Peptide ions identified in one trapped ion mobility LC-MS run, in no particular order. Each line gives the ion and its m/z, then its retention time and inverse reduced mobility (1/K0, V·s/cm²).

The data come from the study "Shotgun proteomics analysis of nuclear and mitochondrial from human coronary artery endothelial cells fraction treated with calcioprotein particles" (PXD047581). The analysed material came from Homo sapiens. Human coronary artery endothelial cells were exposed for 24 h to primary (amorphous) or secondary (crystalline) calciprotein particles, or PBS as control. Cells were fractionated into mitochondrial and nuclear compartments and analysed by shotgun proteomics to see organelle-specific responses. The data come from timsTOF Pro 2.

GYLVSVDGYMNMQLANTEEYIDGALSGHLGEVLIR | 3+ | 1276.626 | 53.4 min | 1.195
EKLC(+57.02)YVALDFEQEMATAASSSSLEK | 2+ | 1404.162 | 46.9 min | 1.415
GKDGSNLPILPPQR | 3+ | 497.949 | 21.3 min | 0.768
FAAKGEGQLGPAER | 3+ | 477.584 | 11.0 min | 0.761
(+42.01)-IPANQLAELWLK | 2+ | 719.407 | 52.9 min | 1.003
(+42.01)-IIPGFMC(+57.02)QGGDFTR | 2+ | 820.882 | 50.8 min | 1.078
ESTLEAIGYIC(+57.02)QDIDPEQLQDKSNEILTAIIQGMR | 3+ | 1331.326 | 53.7 min | 1.225
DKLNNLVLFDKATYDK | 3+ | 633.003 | 30.0 min | 0.866
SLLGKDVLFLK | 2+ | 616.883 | 36.8 min | 0.976
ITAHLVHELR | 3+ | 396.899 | 12.2 min | 0.747
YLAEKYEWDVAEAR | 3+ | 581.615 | 26.3 min | 0.829
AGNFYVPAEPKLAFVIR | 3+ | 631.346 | 42.7 min | 0.819
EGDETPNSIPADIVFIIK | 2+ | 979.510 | 50.4 min | 1.154
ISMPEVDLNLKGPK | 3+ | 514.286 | 33.7 min | 0.798
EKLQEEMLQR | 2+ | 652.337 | 13.9 min | 0.947
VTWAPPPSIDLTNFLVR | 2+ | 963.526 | 51.6 min | 1.153
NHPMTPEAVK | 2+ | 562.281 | 8.4 min | 0.902
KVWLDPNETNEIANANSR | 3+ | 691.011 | 25.4 min | 0.876
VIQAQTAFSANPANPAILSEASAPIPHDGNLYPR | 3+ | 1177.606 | 43.7 min | 1.116
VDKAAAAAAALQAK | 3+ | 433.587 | 13.0 min | 0.790
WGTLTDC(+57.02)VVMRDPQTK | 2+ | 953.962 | 27.6 min | 1.142
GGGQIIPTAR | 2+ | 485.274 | 14.4 min | 0.797
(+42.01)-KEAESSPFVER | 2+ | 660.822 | 15.1 min | 0.934
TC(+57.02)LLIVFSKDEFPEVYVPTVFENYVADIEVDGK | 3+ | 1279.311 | 53.7 min | 1.195
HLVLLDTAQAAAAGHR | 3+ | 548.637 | 24.3 min | 0.845
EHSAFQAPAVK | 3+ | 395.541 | 12.3 min | 0.706
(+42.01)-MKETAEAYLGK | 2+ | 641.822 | 25.4 min | 0.954
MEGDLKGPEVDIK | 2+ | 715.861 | 20.3 min | 1.014